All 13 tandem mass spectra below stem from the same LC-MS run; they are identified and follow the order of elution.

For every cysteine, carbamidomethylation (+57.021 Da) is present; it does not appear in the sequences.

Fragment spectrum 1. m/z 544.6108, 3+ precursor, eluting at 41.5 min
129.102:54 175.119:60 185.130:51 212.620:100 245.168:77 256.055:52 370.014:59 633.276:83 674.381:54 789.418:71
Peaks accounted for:
175.119  y1
185.130  internal AI
633.276  b6
674.381  y6
789.418  y7
First choice: HHETGAPLDSAIVER
Match confidence: strong, 90%
Mods: none | Intensity explained: 48% | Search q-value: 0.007

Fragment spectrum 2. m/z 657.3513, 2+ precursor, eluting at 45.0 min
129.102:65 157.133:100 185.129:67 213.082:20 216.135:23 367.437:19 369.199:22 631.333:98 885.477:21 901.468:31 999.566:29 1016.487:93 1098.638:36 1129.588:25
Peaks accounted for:
157.133  a2
185.129  b2
369.199  y3
631.333  y5
901.468  y8
1016.487  y9
1129.588  y10
First choice: ALIDNGVYVHGR
Match confidence: strong, 90%
Mods: none | Intensity explained: 67% | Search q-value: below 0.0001 | From protein: Magnesium and cobalt transport protein CorA (NMQ05_00795, A0ACD4B5Y4)

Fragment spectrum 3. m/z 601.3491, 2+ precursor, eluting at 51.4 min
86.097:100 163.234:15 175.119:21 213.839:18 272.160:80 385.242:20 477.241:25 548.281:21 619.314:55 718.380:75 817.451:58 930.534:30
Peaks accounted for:
86.097  imm. L/I
175.119  y1
272.160  b3
385.242  b4
477.241  y5
548.281  y6
619.314  y7
718.380  y8
817.451  y9
930.534  y10
First choice: SAIIVVAAGSGTR
Match confidence: very strong, 99%
Mods: none | Intensity explained: 93% | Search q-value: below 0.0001

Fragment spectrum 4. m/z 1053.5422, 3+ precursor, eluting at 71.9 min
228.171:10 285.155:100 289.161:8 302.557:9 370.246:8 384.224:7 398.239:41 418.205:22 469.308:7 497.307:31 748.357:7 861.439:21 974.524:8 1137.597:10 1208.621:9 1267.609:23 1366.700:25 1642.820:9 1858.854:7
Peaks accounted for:
228.171  internal VK
285.155  b3
289.161  y3
370.246  a4
398.239  b4
418.205  y4
497.307  b5
748.357  y7
861.439  y8
974.524  y9
1137.597  y10
1208.621  y11
1267.609  y24(2+)
1366.700  y13
1642.820  y15
First choice: GQVIVKPGSVTPHTDFEGTAYILSKDEGGR
Match confidence: strong, 90%
Mods: none | Intensity explained: 92% | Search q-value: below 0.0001 | From protein: Elongation factor Tu (tuf, A0ACD4B3X4)

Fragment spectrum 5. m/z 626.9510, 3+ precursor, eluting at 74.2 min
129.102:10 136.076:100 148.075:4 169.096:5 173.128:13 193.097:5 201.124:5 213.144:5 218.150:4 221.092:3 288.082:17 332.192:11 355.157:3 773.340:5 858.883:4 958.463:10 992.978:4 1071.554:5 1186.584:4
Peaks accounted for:
129.102  y1-H2O
136.076  imm. Y
193.097  a2
201.124  y2-NH3
218.150  y2
221.092  b2
288.082  internal GDD
332.192  y3
773.340  y6
958.463  y8
1071.554  y9
1186.584  y10
First choice: YGDDIEDLGKYYDNAK
Match confidence: strong, 90%
Mods: none | Intensity explained: 82% | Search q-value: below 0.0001

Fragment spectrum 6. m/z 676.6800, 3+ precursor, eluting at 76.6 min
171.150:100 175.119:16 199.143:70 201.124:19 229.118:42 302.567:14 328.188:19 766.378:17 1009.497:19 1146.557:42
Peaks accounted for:
171.150  a2
175.119  y1
199.143  b2
201.124  internal VE-CO
229.118  internal VE
328.188  b3
1009.497  y8
1146.557  y9
First choice: VVEVAPGMVHTEEFTLNR
Match confidence: strong, 90%
Mods: none | Intensity explained: 91% | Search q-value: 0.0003

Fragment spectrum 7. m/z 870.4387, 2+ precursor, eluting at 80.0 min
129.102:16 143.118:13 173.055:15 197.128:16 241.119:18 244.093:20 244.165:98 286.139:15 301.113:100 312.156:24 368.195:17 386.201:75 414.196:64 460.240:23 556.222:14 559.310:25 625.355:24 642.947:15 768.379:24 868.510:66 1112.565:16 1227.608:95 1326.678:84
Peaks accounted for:
129.102  y1-H2O
173.055  b2
197.128  internal PV
244.093  b3
244.165  y2
301.113  b4
386.201  a5
414.196  b5
460.240  y4
559.310  y5
625.355  internal PVIVTD
868.510  y8
1227.608  y11
1326.678  y12
First choice: DGAGLVDDEPVIVTDPK
Match confidence: very strong, 99%
Mods: none | Intensity explained: 82% | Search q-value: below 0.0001

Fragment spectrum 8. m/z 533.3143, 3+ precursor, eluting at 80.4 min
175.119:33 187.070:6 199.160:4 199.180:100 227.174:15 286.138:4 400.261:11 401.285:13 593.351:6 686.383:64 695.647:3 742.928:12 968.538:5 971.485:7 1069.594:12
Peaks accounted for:
175.119  y1
187.070  internal GE
199.180  a2
227.174  b2
286.138  internal GEV
400.261  y6(2+)
401.285  y3
593.351  y10(2+)
686.383  y12(2+)
742.928  y13(2+)
1069.594  y9-NH3
First choice: IIGEVTADRLEILR
Match confidence: strong, 90%
Mods: none | Intensity explained: 94% | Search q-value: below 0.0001 | From protein: Glutamine-hydrolyzing GMP synthase (guaA, A0ACD4B9A3)

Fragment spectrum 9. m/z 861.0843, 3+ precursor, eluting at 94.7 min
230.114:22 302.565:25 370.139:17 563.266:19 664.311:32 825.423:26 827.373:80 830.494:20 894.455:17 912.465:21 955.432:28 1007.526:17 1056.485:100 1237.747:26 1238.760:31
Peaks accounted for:
230.114  internal TQ
563.266  y5
664.311  y6
825.423  b8
827.373  y7
894.455  b9-H2O
912.465  b9
955.432  y8
1007.526  b10-H2O
1056.485  y9
First choice: VLAHADFASIGTNDLTQYTMAADR
Match confidence: strong, 90%
Mods: none | Intensity explained: 75% | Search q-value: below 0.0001

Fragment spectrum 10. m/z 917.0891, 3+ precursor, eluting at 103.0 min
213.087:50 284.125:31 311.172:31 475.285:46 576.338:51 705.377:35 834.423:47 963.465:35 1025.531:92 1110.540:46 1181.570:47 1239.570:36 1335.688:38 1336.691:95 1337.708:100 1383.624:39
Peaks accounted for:
213.087  internal PD
284.125  internal PDA
475.285  y5
576.338  y6
705.377  y7
834.423  y8
963.465  y9
1110.540  y10
1181.570  y11
1383.624  y13
First choice: GTNPDASAFYDKVSDAFEEETGATVK
Match confidence: strong, 90%
Mods: none | Intensity explained: 52% | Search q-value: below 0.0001

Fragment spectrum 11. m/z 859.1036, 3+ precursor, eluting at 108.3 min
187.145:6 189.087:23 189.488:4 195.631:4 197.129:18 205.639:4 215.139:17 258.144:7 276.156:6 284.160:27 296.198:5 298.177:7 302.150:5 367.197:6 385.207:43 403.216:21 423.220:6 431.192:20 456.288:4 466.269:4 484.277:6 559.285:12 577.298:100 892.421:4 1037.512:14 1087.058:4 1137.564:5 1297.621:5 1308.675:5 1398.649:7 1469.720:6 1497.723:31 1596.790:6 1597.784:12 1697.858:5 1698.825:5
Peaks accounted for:
187.145  internal TL-CO
189.087  b2
197.129  internal VP
215.139  internal TL
258.144  y2-H2O
276.156  y2
284.160  b3-H2O
298.177  internal TVP
302.150  internal PGF
385.207  b4-H2O
403.216  b4
423.220  y3
431.192  internal PGFE
484.277  b5-H2O
559.285  y5-H2O
577.298  y5
1037.512  y18(2+)
1087.058  y19(2+)
1137.564  y20(2+)
1308.675  y11
First choice: STLTVGSTDYEIFRIDTVPGFEK
Match confidence: strong, 90%
Mods: none | Intensity explained: 76% | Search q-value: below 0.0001

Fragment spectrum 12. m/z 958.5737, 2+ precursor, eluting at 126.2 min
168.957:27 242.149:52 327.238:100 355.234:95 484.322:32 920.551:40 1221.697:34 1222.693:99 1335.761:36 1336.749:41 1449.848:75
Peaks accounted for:
242.149  b3
327.238  a4
355.234  b4
484.322  y4
920.551  y8
1221.697  y11
1335.761  y12
First choice: IAGIILNGPFPLPEPIVR
Match confidence: strong, 90%
Mods: none | Intensity explained: 62% | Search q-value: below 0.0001

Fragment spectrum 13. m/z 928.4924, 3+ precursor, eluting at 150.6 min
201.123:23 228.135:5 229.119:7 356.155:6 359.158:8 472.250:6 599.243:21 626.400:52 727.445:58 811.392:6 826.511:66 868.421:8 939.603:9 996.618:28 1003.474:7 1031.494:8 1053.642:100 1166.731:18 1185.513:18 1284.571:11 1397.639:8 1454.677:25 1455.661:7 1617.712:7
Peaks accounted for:
201.123  a2
228.135  internal LGG
229.119  b2
359.158  internal SGVD
599.243  internal PRDDD
626.400  y5
727.445  y6
826.511  y7
939.603  y8
996.618  y9
1053.642  y10
1166.731  y11
1185.513  b11
1284.571  b12
1397.639  b13
1454.677  b14
1617.712  b15
First choice: DISGVDPRDDDVLGYLGGLVTPLLQR
Match confidence: strong, 90%
Mods: none | Intensity explained: 91% | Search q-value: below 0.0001 | From protein: Enoyl-CoA hydratase/isomerase family protein (PWF71_05025, A0AAJ6ASG0)

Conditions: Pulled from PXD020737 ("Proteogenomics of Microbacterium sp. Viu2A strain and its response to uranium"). The sample originates from Microbacterium sp. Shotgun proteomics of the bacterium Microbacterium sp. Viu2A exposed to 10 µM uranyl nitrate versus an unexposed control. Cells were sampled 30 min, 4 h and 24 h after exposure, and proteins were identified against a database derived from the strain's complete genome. Conditions of this sample: strain: Viu2A. Digestion was done with trypsin. Instrument: Q Exactive HF.